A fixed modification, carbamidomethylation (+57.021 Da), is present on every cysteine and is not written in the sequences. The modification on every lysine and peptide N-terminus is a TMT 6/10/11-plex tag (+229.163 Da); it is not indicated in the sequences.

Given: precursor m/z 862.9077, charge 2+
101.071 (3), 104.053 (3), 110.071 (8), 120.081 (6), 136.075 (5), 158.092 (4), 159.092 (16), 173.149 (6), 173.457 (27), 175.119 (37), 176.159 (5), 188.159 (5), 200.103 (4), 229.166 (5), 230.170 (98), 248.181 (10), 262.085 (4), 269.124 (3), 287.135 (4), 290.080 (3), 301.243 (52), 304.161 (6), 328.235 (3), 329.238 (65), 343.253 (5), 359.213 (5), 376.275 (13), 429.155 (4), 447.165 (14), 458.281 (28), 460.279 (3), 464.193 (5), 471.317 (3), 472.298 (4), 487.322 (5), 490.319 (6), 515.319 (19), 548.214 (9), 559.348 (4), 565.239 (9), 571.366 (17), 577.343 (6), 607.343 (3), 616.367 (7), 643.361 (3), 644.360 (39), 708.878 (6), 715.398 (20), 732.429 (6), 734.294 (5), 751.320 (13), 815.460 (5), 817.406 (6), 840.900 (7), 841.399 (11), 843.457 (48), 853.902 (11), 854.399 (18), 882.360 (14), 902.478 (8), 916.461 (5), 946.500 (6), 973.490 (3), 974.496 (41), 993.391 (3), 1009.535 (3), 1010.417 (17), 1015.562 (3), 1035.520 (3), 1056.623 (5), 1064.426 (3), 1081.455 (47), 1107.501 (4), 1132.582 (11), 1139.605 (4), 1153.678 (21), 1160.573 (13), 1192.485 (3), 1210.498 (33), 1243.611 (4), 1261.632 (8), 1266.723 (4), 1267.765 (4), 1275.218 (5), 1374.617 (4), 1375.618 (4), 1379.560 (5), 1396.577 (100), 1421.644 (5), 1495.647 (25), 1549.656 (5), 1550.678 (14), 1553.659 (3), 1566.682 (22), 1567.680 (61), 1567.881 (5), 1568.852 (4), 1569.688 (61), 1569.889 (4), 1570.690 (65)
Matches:
1) VWEAQMWTCER	confident, 99%
Mods: only the fixed ones; Molecular formula: C73[13C]4H114N19[15N]O21S2; Monoisotopic mass: 1723.8013 Da; Backbone bonds with an ion: 10 of 10; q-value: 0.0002; Protein: Aladin (AAAS, Q9NRG9); Organism: Homo sapiens; Observed mass: 1723.801 Da; Residues the ladder does not order: none
Peak identities: 1396.577 y10 | 230.170 tag ion | 329.238 b1 | 301.243 a1 | 843.457 b5 | 1081.455 y8 | 974.496 b6 | 644.360 b3 | 175.119 y1 | 1210.498 y9 | 715.398 b4 | 515.319 b2 | 854.399 p-NH3^2+ | 1010.417 y7 | 159.092 imm. W | 882.360 y6 | 447.165 y3-NH3 | 751.320 y5 | 1160.573 b7 | 1132.582 a7 | 853.902 p-H2O^2+ | 548.214 y4-NH3 | 565.239 y4 | 1261.632 b8 | 616.367 a3 | 946.500 a6 | 304.161 y2 | 1379.560 y10-NH3 | 815.460 a5 | 734.294 y5-NH3 | 487.322 a2 | 1421.644 b9 | 464.193 y3 | 262.085 internal TC | 200.103 internal AQ | 1243.611 b8-H2O | 287.135 y2-NH3 | 158.092 y1-NH3 | 290.080 internal CE | 993.391 y7-NH3 | 104.053 imm. M | 1192.485 y9-H2O | 1064.426 y8-NH3 | 101.071 imm. Q

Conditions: The origin of the sample is Homo sapiens. Sample details: material: sperm from semen; clinical group: normal. The peptides come from proteins digested with trypsin. Fragmentation by HCD; spectra measured on Orbitrap Fusion.